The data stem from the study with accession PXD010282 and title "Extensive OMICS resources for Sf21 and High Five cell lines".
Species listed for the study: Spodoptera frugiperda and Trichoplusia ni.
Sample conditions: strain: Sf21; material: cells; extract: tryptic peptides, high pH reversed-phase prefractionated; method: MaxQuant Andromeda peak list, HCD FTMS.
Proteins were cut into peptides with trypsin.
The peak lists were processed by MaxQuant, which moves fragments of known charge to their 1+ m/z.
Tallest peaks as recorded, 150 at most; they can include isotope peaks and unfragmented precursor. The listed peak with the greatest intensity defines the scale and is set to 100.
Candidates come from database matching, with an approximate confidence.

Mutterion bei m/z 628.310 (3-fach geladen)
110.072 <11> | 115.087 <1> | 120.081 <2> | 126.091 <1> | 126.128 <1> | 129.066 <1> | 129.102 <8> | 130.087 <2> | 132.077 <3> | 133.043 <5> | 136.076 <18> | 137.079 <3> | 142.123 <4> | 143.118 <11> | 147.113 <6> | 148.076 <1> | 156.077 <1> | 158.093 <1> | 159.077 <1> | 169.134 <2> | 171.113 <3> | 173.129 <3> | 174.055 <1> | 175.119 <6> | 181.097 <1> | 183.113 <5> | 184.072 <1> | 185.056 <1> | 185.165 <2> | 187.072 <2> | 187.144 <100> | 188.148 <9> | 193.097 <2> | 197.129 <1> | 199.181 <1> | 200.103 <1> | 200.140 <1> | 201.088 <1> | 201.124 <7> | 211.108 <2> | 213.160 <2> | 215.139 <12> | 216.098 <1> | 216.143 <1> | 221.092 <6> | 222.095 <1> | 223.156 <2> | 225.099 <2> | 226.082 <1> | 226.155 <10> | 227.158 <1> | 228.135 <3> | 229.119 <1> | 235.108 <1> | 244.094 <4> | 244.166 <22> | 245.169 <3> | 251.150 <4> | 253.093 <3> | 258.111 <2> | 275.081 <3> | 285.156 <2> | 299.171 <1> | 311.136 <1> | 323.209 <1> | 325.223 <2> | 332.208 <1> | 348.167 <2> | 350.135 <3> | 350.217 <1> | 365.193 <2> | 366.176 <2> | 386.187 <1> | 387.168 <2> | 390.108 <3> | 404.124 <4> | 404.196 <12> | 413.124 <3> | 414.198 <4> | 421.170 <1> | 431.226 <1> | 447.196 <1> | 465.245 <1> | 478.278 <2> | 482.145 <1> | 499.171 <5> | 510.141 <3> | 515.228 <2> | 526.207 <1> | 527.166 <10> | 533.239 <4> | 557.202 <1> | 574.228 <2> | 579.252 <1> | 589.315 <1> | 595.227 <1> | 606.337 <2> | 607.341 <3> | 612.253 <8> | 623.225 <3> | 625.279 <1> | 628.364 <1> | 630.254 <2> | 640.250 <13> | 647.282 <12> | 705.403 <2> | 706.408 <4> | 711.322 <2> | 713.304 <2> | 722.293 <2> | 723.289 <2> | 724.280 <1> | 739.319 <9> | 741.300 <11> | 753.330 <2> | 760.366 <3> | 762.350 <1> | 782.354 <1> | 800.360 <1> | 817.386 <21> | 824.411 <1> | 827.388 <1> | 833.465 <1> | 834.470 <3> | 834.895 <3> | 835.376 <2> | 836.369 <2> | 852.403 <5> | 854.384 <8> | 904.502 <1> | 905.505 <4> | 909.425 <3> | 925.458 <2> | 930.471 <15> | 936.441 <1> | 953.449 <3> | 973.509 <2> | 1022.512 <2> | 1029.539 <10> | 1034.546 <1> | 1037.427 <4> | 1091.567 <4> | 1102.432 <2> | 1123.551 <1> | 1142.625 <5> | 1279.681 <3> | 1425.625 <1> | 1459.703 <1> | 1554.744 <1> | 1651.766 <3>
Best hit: TLNC[+57.0215]DHLVIGINEC[+57.0215]PK (0.99)
Mods: carbamidomethylation on C4 and carbamidomethylation on C14
Molecular formula: C79H131N23O26S2
Calculated mass: 1881.9077 Da
Bond coverage: 13 of 15
Peak annotations: a2 (187.144); y2 (244.166); y7 (817.386); y8 (930.471); b2 (215.139); y5 (647.282); y3 (404.196); H immonium (110.072); internal-IG-CO (143.118); b6 (741.300); y9 (1029.539); internal-NC[+57.0215]DH (527.166); y2-H2O (226.155); a2 M+1 (188.148); y1-H2O (129.102); b7 (854.384); y1 (147.113); C(cam) immonium (133.043); y10 (1142.625); internal-NE (244.094); internal-NEC[+57.0215] (404.124); internal-HL (251.150); y4 (533.239); internal-GINE (414.198); internal-LN (228.135); b8 (953.449); internal-IG (171.113); y6 (760.366); internal-C[+57.0215]DH (413.124); y14-NH3 (1651.766); internal-DH (253.093); y11 (1279.681); internal-NC[+57.0215]D (390.108); y14^2 (834.895); y2 M+1 (245.169); internal-NC[+57.0215] (275.081); y5-NH3 (630.254); y1-NH3 (130.087); internal-LV-CO (185.165); internal-DHL (366.176); a6 (713.304); internal-HL-CO (223.156); y3-NH3 (387.168); internal-GIN (285.156); internal-LV (213.160); internal-DH-CO (225.099); y4-H2O (515.228); b6-H2O (723.289); b7-H2O (836.369); a8 (925.458); b2-H2O (197.129); internal-NE-H2O (226.082); internal-C[+57.0215]DHL (526.207); internal-DHLV (465.245); b2 M+1 (216.143); y3-H2O (386.187); internal-HLV (350.217); y7-NH3 (800.360); internal-LN-CO (200.140); y2-H2O M+1 (227.158); y13 (1554.744); b10 (1123.551); internal-NE-CO (216.098)